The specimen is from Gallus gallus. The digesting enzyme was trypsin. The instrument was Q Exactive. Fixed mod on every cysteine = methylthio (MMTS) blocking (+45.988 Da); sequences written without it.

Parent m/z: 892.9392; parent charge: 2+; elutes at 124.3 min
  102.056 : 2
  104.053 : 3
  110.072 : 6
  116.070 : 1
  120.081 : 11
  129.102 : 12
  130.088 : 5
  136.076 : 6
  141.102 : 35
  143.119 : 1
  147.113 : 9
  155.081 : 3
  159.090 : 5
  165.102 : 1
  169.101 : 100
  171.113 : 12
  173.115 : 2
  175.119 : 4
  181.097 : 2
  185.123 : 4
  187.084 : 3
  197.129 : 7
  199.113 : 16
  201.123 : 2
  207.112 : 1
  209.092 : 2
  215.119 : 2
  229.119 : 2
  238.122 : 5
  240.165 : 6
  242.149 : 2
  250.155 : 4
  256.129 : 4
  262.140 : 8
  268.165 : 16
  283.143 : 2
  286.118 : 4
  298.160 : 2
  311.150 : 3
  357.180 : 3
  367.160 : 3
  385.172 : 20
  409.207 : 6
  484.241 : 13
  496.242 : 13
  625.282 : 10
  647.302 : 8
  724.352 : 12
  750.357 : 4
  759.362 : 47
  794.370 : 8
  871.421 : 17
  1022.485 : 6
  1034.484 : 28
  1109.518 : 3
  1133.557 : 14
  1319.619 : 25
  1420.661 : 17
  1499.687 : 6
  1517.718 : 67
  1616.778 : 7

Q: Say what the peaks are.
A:
y1 147.113
y2 262.140
y3 409.207
y4 496.242
y5 625.282
y6 724.352
y7 871.421
y8 1034.484
y9 1133.557
y11 1319.619
y12 1420.661
y13 1517.718
y13++ 759.362
y14 1616.778
b3 268.165
y1-H2O 129.102
y1-NH3 130.088
y13-H2O++ 750.357
b3-H2O 250.155
a2 141.102
internal-PV 197.129
internal-EV-CO 201.123
internal-EV 229.119
internal-PTG 256.129
internal-PTGE 385.172
internal-PTGEV 484.241
internal-PTGEVY 647.302
immonium E 102.056
immonium F 120.081
immonium Y 136.076

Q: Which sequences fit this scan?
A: APVPTGEVYFVESFDK - 99%